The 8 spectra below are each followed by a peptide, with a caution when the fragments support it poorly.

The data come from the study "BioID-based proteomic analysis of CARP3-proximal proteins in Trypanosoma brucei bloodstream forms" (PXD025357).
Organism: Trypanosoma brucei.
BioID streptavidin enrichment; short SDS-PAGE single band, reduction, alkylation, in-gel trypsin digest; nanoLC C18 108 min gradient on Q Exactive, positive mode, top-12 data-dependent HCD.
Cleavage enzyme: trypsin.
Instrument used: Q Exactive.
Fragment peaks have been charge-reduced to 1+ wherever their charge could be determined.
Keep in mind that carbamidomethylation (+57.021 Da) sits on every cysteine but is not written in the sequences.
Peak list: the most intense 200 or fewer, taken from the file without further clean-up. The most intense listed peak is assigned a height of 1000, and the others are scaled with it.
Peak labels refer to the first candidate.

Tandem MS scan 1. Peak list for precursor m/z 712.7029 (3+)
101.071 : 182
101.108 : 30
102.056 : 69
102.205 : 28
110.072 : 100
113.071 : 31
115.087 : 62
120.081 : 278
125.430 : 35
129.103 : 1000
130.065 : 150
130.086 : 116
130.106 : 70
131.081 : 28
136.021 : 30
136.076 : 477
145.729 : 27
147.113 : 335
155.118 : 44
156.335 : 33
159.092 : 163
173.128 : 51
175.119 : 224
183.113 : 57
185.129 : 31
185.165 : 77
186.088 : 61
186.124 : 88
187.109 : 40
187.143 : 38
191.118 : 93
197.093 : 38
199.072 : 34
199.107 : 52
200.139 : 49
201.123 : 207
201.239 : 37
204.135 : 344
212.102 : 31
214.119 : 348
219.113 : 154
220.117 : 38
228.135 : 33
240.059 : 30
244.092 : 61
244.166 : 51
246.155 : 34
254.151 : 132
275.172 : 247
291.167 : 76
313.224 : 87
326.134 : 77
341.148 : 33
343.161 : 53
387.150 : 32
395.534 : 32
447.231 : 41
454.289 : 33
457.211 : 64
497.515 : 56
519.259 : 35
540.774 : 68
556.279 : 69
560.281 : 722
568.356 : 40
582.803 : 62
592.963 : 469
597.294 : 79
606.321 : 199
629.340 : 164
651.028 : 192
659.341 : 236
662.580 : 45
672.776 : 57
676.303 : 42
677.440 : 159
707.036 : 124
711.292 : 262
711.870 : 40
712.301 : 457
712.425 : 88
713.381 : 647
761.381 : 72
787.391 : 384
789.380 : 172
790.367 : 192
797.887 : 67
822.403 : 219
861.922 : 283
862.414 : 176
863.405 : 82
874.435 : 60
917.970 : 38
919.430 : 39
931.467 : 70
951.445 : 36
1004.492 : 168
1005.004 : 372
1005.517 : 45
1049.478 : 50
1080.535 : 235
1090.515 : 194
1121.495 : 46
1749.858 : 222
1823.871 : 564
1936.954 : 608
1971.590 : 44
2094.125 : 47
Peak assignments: y1-18 (129.103), b11^2 (560.281), y19 (1936.954), y18 (1823.871), y2 (204.135), y1 (147.113), y17^2 (861.922), imm(F) (120.081), y3 (275.172), y15-17^2 (789.380), y20^2 (1004.492), b12-18^2 (629.340), parent-17^3 (707.036), y1-17 (130.086), y2-18 (186.124), b3 (313.224), y1-18+i (130.106), b18^2 (931.467), imm(E) (102.056), y15^2 (797.887), y11^2 (582.803), b2-17 (183.113), b2 (200.139), y2-17 (187.109), a1 (101.108)
Candidate: KALTGAETAEFRN[+0.9840]ETAGIAGK [75%]

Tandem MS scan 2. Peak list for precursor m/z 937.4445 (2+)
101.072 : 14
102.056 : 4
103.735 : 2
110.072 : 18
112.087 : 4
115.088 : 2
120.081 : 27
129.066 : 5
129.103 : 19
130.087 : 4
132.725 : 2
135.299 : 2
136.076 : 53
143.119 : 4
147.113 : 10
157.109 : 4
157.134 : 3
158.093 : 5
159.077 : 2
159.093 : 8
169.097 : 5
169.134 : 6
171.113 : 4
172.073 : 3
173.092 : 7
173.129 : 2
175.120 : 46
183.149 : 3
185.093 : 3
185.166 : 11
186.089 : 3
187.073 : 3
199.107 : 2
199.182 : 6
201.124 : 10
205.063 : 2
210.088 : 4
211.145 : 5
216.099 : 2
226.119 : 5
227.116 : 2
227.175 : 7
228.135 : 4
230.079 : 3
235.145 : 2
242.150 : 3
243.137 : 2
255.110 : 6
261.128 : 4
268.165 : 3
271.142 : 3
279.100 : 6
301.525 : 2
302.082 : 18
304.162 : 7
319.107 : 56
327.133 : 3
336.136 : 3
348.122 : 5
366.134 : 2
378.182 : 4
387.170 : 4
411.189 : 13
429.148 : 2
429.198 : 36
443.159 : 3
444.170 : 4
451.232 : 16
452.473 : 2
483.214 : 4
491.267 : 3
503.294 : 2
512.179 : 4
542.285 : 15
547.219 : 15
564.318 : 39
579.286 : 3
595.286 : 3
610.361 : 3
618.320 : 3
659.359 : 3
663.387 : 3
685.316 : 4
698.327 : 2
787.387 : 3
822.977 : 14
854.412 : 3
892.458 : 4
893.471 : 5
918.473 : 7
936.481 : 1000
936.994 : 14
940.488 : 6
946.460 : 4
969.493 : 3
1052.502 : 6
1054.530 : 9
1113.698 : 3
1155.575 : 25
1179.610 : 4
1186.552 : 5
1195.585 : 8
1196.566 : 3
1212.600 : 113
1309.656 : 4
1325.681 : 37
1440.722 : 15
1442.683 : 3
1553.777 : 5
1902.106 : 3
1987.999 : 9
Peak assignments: y10 (1212.600), b3 (319.107), imm(Y) (136.076), y1 (175.120), y4 (564.318), y11 (1325.681), imm(F) (120.081), y9 (1155.575), b3-17 (302.082), y3 (451.232), b5 (547.219), y12 (1440.722), y8 (1054.530), y10-17 (1195.585), y2 (304.162), b3-64 (255.110), y7 (940.488), y13 (1553.777), y1-17 (158.093), int(IG-28) (143.119), int(M[+15.9949]L) (261.128), y1-18 (157.109), imm(E) (102.056), int(IG) (171.113), imm(R-17) (112.087), b2 (172.073), y5 (663.387), int(GM[+15.9949]) (205.063), int(TN) (216.099), int(GT) (159.077)
Candidate: NGM[+15.9949]LDIGTNNYVLFER picked at isotope +2 [90%]

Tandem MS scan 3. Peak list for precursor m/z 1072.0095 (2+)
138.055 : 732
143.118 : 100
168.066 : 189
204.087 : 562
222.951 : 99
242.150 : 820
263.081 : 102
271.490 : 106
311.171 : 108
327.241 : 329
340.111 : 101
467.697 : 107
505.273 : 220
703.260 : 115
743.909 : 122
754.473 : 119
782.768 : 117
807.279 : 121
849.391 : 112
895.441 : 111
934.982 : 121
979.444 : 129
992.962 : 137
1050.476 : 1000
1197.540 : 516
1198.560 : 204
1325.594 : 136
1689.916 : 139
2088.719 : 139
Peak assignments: y12 (1050.476), b3 (242.150), y13 (1197.540), y5 (505.273), y15 (1325.594), y23^2 (979.444), y9 (849.391)
Candidate: LAGISGGSSSGAFGGSSGAEGSSVR picked at isotope +1 [90%]

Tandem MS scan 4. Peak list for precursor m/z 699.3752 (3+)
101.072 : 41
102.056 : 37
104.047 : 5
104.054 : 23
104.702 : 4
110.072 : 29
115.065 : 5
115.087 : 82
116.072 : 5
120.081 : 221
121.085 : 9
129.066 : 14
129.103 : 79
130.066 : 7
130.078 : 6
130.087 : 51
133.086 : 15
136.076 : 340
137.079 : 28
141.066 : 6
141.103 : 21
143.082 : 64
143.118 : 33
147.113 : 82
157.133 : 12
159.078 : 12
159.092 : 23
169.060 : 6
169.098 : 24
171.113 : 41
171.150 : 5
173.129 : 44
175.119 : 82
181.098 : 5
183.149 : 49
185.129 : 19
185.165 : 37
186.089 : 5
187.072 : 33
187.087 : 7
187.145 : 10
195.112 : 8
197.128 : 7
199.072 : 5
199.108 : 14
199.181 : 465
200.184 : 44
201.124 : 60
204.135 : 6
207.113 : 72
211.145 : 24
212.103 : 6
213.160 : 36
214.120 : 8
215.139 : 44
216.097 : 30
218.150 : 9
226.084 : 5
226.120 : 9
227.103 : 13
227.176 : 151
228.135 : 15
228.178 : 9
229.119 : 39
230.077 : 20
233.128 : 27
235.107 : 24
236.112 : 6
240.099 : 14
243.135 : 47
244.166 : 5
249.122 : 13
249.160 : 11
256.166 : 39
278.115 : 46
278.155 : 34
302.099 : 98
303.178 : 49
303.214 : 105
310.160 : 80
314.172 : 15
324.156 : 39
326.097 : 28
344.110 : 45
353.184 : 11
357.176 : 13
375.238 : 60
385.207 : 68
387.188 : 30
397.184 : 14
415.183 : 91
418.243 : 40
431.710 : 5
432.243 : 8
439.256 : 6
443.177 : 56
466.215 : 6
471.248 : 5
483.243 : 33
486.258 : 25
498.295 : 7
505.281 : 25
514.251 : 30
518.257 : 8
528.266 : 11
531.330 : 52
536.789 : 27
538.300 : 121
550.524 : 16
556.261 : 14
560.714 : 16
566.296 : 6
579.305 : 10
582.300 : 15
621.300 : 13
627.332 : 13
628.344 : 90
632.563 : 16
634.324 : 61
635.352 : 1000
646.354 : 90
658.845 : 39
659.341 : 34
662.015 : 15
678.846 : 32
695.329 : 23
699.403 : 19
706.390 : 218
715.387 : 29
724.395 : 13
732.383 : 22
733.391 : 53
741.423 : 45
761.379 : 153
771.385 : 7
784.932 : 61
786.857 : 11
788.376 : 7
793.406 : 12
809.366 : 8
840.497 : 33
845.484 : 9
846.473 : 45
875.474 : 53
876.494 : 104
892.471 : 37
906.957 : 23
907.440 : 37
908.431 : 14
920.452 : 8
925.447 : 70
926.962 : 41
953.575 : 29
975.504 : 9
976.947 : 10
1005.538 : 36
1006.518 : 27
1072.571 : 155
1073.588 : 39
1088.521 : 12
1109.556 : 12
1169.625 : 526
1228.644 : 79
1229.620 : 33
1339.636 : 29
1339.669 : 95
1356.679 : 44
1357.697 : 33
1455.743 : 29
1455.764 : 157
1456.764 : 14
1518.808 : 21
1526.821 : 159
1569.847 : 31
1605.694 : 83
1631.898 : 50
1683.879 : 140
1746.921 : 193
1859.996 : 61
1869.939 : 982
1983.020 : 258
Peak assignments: y14 (1869.939), a2 (199.181), y15 (1983.020), y10 (1455.764), y6 (761.379), b2 (227.176), y12 (1683.879), y2 (303.214), int(GED) (302.099), y9-17 (1339.669), int(LGED) (415.183), y5 (646.354), y5-18 (628.344), y1 (147.113), y1-18 (129.103), y8 (1228.644), y11^2 (784.932), y4 (531.330), y1-17 (130.087), a2+i (200.184), y9 (1356.679), y14-17^2 (926.962), imm(Q) (101.072), y3 (418.243), imm(E) (102.056), y9^2 (678.846), y13^2 (906.957), y10+i (1456.764), b5 (528.266), b15^2 (975.504), b2+i (228.178)
Candidate: ILGEDLVQK[+226.0776]IDDIDRK [90%]

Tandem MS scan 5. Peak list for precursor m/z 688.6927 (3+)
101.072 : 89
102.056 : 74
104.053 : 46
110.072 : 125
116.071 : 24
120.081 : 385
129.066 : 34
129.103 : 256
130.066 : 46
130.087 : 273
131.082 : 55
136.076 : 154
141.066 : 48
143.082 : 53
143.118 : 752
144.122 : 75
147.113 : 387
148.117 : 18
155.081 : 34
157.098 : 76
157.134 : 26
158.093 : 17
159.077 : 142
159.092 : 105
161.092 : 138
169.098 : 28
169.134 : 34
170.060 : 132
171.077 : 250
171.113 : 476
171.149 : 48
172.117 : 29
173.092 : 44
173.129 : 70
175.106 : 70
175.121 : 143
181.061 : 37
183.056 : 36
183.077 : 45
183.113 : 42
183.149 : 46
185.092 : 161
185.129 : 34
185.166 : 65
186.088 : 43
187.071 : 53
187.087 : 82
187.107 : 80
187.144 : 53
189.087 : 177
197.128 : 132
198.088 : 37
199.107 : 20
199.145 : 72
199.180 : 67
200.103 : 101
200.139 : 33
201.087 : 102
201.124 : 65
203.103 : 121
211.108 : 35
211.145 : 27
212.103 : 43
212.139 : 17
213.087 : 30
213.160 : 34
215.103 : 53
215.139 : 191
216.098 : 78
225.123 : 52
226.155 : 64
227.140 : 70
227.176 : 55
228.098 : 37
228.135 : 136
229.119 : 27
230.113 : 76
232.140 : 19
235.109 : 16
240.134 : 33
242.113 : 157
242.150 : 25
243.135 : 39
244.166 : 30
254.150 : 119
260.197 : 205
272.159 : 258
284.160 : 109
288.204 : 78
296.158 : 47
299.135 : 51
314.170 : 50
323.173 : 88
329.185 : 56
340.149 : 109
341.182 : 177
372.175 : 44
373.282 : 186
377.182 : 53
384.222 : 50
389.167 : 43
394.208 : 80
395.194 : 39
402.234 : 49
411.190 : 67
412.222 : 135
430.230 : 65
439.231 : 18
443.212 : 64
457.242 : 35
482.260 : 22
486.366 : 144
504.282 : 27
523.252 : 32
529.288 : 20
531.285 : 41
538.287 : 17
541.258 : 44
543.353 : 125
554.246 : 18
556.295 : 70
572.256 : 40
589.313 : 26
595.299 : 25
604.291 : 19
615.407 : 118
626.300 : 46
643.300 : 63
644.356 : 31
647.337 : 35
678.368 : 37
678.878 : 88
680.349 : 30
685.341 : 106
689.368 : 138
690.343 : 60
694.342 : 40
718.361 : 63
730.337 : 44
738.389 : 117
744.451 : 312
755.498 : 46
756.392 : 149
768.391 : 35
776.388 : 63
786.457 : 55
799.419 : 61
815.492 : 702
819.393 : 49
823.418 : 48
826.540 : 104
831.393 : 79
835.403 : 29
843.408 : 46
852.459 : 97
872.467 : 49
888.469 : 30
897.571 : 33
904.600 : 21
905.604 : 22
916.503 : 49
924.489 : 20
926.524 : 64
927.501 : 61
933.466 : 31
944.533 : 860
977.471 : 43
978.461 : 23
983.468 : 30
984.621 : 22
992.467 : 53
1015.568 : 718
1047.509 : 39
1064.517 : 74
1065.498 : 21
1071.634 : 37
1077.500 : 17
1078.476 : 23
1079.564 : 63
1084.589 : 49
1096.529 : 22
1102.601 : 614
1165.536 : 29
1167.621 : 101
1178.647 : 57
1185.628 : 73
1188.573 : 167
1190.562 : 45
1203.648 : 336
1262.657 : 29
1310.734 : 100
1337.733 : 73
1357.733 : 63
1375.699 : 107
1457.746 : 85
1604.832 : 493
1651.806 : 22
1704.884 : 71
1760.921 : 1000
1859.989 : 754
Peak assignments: y15 (1760.921), y16 (1859.989), y13 (1604.832), imm(F) (120.081), b4-18 (341.182), y10 (1188.573), b2-18 (185.092), y1 (175.121), b2 (203.103), b3-18 (284.160), y14^2 (852.459), y12 (1457.746), y2 (288.204), imm(E) (102.056), a2 (175.106), y6 (776.388), y8 (992.467), y15-17^2 (872.467), b15^2 (823.418), int(EEL) (372.175), y5 (647.337), y1-17 (158.093)
Candidate: TTVGVFLRPVTDETEELR picked at isotope +2 [90%]

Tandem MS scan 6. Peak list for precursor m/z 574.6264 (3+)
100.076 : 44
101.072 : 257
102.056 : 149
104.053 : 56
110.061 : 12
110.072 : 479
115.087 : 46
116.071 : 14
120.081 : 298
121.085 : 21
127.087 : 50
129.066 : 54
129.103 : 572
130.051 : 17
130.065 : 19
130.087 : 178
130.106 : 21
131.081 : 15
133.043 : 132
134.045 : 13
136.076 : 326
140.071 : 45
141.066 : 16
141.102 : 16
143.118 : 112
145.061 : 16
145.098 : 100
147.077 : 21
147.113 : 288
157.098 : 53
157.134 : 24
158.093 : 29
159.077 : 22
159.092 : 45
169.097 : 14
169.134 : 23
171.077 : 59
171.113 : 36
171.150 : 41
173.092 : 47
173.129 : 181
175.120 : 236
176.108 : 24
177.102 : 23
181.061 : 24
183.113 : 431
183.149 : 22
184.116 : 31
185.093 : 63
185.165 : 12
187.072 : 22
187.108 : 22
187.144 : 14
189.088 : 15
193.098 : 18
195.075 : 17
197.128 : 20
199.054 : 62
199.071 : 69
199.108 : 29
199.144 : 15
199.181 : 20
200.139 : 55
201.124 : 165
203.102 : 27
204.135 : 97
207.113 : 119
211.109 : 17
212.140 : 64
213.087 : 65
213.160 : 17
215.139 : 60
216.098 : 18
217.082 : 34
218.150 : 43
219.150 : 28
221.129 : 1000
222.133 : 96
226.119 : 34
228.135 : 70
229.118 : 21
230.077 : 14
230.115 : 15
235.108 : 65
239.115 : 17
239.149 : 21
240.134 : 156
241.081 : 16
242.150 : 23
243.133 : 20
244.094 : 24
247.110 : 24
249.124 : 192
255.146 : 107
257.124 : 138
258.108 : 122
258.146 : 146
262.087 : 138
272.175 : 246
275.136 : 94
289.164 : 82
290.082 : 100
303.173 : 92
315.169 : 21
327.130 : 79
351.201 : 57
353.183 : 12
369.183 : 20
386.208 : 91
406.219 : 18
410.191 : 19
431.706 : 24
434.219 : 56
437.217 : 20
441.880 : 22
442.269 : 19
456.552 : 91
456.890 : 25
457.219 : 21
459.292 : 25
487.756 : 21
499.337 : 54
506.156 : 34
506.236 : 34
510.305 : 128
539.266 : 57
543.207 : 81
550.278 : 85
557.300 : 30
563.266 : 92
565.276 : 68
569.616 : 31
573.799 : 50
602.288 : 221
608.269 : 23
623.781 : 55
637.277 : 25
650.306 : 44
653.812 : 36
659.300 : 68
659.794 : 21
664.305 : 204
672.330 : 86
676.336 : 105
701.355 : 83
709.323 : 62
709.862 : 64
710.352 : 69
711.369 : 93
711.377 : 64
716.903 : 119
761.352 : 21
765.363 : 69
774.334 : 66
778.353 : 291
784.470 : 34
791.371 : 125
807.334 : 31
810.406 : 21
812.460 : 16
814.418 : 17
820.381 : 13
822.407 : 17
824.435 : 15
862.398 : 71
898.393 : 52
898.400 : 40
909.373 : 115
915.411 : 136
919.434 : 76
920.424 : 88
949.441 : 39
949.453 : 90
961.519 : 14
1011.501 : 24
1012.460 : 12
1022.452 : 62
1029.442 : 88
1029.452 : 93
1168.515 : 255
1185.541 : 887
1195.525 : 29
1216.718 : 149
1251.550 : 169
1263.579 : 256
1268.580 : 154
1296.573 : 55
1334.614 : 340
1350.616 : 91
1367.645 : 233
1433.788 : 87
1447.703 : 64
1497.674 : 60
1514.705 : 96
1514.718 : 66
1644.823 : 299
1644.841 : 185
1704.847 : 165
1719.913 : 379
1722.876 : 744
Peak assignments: y1-18 (129.103), imm(H) (110.072), b11 (1334.614), y1 (147.113), imm(Q) (101.072), b10 (1263.579), y1-17 (130.087), imm(E) (102.056), y10 (1216.718), y2-17 (258.146), a2 (262.087), a1 (133.043), y12^2 (716.903), b2 (290.082), b11-17^2 (659.300), b12 (1447.703), y6 (711.377), b10-17^2 (623.781), b4 (506.156), y5-17 (557.300), y4 (459.292), b8 (1011.501), b6 (761.352), y4-17 (442.269), y8 (961.519), a1+i (134.045)
Candidate: CETDLK[+14.0157]HIHDAIQK [35%]; else CETD[+14.0157]LKHIHDAIQK [15%]
Same sequence; the site is what is uncertain.

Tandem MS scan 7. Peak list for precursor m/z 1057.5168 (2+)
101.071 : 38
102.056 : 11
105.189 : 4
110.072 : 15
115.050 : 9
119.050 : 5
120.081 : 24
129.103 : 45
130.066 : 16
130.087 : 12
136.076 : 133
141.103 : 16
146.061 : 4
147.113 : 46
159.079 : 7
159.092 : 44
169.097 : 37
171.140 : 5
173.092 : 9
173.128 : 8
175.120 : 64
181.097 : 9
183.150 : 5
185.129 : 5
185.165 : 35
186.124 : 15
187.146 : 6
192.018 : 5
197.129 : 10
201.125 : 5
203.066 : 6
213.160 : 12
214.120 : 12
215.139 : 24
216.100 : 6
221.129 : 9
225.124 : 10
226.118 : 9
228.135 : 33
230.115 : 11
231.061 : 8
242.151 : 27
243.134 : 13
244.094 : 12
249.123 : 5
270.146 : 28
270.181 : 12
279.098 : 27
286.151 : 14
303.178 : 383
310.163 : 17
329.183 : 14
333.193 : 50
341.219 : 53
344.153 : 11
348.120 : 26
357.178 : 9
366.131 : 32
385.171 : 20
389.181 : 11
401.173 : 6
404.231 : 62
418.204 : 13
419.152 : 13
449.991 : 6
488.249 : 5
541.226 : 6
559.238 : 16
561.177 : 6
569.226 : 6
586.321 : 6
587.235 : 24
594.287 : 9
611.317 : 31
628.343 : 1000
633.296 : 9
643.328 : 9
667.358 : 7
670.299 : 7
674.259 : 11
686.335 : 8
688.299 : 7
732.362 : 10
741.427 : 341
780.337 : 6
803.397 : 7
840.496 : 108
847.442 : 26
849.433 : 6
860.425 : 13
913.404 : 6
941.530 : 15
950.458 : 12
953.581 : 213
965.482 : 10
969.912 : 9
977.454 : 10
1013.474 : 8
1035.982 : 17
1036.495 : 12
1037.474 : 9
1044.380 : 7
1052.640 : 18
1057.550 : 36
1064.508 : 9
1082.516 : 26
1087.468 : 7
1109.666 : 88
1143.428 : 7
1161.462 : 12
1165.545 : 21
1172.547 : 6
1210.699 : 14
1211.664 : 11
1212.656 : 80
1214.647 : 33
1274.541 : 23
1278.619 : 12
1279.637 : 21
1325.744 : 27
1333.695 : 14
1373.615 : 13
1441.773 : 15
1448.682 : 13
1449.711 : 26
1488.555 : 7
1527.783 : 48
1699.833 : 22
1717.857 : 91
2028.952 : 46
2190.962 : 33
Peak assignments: y5 (628.343), y2 (303.178), y6 (741.427), y8 (953.581), y7 (840.496), y10 (1109.666), y1 (175.120), y14 (1527.783), imm(Q) (101.071), int(VL-28) (185.165), int(LGG) (228.135), y5-17 (611.317), y12 (1325.744), b6 (587.235), b13 (1274.541), y9 (1052.640), a6 (559.238), y2-17 (286.151), y11 (1210.699), y3 (418.204), b14 (1373.615), int(DQ) (244.094), b12 (1161.462), int(GVL) (270.181), int(VL) (213.160), imm(E) (102.056), b7 (674.259), int(LDQ) (357.178), int(GG) (115.050), b2 (231.061), b11-18 (1044.380), b12-18 (1143.428), int(DQ-28) (216.100), b4 (401.173), b6-18 (569.226), a2 (203.066)
Candidate: DDLGGESDDTGVLVIPLDQR [99%]

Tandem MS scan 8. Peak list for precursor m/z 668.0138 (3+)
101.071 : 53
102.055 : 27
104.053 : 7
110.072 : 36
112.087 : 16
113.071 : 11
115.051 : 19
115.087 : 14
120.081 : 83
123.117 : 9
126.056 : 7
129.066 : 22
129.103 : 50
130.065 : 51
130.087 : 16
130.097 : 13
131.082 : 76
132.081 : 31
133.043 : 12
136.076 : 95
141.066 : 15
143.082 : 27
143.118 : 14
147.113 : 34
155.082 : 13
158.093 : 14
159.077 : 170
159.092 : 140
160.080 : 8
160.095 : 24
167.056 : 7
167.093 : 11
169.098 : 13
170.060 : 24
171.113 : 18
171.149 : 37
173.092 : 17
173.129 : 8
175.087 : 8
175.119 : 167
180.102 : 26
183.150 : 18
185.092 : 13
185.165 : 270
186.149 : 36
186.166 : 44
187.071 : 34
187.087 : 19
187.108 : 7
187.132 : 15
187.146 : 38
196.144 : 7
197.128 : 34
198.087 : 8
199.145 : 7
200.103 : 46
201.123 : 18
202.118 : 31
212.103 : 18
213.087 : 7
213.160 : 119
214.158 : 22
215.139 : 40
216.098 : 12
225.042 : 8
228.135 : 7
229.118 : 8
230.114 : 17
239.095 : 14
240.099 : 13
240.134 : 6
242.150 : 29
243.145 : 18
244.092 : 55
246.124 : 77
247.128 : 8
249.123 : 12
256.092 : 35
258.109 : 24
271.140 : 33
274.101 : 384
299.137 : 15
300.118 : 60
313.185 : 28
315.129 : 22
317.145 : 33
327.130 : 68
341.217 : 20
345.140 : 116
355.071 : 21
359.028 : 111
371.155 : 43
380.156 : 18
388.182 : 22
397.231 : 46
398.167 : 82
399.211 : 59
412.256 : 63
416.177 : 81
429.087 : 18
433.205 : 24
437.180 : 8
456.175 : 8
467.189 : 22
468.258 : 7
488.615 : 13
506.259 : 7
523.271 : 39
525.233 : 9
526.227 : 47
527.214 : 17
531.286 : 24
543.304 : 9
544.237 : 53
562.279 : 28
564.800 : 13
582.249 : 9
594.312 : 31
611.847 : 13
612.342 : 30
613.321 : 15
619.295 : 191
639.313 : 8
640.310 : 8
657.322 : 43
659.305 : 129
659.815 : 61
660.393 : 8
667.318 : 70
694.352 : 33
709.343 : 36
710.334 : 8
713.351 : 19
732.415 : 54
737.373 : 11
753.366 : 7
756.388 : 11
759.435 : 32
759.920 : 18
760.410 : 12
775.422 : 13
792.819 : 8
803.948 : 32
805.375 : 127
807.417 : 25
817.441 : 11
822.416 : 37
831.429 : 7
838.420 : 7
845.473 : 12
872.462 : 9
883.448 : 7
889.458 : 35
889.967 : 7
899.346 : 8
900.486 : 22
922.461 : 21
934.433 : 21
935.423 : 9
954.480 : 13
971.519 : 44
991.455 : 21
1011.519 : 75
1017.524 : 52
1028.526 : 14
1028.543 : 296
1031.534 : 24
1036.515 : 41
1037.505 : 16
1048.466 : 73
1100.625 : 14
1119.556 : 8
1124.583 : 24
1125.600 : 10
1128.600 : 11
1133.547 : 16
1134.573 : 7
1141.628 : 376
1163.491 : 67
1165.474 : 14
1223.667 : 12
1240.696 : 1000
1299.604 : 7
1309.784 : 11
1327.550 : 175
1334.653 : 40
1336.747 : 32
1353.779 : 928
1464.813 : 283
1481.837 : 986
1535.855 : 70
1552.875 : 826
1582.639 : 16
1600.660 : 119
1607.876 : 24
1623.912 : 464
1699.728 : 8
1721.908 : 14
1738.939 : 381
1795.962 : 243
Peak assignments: none
Candidate: unidentified